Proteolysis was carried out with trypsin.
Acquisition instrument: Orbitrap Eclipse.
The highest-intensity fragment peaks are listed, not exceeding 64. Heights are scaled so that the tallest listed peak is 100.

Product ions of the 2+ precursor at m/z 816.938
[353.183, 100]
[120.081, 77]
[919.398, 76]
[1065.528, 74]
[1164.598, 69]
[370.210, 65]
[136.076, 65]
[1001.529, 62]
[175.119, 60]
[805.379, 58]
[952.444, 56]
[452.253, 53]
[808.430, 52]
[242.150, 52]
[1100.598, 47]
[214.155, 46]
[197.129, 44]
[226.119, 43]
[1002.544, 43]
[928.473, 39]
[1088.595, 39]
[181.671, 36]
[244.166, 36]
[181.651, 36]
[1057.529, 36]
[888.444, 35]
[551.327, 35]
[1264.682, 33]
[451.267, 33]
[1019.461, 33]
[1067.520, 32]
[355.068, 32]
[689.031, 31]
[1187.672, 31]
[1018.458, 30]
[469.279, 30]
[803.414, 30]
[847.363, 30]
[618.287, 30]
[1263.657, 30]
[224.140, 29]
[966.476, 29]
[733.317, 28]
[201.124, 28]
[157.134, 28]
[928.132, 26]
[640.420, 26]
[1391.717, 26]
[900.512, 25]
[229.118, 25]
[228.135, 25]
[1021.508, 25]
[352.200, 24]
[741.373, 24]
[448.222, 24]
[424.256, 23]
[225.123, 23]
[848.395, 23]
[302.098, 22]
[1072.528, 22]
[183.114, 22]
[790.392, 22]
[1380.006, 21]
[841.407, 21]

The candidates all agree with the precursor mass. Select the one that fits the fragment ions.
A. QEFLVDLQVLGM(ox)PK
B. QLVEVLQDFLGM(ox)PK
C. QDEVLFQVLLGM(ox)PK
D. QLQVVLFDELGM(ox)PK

D, which is QLQVVLFDELGM(ox)PK.

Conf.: almost certain, 99%
Identified fragments: 244.166 y(2); 448.222 y(4); 805.379 y(7); 952.444 y(8); 1065.528 y(9); 1164.598 y(10); 1263.657 y(11); 1391.717 y(12); 242.150 b(2); 370.210 b(3); 469.279 b(4); 741.373 y(7)-CH4SO; 888.444 y(8)-CH4SO; 1001.529 y(9)-CH4SO; 1100.598 y(10)-CH4SO; 224.140 b(2)-H2O; 225.123 b(2)-NH3; 352.200 b(3)-H2O; 353.183 b(3)-NH3; 451.267 b(4)-H2O; 452.253 b(4)-NH3; 214.155 a(2); 808.430 prec-NH3²⁺; 228.135 internal QV; 120.081 immonium F